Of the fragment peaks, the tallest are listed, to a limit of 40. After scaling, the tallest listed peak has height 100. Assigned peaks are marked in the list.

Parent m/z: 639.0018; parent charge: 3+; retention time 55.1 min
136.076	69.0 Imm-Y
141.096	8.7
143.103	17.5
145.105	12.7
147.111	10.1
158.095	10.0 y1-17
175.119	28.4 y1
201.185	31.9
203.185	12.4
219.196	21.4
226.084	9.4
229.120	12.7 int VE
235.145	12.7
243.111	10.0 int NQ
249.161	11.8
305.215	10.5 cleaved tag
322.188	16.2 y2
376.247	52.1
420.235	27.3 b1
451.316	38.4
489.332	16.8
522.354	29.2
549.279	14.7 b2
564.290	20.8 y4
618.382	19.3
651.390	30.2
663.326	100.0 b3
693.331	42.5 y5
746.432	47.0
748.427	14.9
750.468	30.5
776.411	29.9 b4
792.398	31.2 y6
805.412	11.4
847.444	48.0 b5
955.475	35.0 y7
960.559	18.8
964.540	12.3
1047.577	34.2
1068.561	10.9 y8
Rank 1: (+304.21)-DENLALYVENQFR
Estimated confidence: confident
Lower-ranked matches: none
Mods: an iTRAQ 8-plex tag on the N-terminus
Calculated monoisotopic mass: 1913.9790 Da
Precursor mass error: +2.4 ppm
Protein: Transferrin receptor protein 1 (TFRC, P02786)
Position in protein: 162-174
Protein's organism: Homo sapiens
Neutral mass: 1913.984 Da
Order taken from the database: N10-Q11

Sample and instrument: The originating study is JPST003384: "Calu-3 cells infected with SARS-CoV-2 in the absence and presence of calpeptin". The sample was prepared from Homo sapiens. Sample details: strain: Calu-3; material: cells. Proteolysis: trypsin. The peptides were measured on TripleTOF 5600.